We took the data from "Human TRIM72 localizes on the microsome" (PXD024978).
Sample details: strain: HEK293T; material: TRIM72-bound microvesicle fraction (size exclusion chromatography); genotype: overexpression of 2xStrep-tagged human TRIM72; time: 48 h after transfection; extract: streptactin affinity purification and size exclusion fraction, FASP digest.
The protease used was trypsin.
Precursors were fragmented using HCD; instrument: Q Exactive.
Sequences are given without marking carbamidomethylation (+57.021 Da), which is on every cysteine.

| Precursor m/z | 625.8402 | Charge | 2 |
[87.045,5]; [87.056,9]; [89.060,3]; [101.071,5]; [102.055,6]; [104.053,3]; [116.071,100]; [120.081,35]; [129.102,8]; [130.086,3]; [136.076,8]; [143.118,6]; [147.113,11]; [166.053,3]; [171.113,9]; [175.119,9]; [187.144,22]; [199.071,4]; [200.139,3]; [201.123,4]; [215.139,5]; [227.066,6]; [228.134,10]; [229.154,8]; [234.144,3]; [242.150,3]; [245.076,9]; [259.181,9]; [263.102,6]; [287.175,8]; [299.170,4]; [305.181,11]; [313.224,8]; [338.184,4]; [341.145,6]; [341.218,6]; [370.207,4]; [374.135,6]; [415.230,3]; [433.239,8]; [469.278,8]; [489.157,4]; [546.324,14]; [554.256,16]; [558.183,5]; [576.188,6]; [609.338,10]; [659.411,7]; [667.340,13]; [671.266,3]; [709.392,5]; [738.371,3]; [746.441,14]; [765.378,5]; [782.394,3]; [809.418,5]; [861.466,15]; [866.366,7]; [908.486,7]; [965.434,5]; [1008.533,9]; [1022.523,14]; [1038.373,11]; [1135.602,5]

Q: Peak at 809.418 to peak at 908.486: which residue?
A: The spacing comes out at 99.068. That corresponds to valine (V), residue mass 99.068.

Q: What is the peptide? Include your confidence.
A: AVGLQPAGDVNLP
Probability correct: 0.99

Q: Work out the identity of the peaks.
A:
y1 116.071
y2 229.154
y8 782.394
b2 171.113
b3 228.134
b4 341.218
b5 469.278
b9 809.418
b10 908.486
b11 1022.523
b12 1135.602
y7-H2O 667.340
y8-NH3 765.378
a2 143.118
a3 200.139
a4 313.224
internal GLQ 299.170
internal PAGD 341.145
internal PAGDVN 554.256
N immonium 87.056
Q immonium 101.071
Probably mixed in: EDFDSLLQSAK, charge 2, m/z 626.80; its peaks: y1 147.113, b2 245.076, y3 305.181, y4 433.239, y5 546.324, y6 659.411, y7 746.441, y8 861.466, y9 1008.533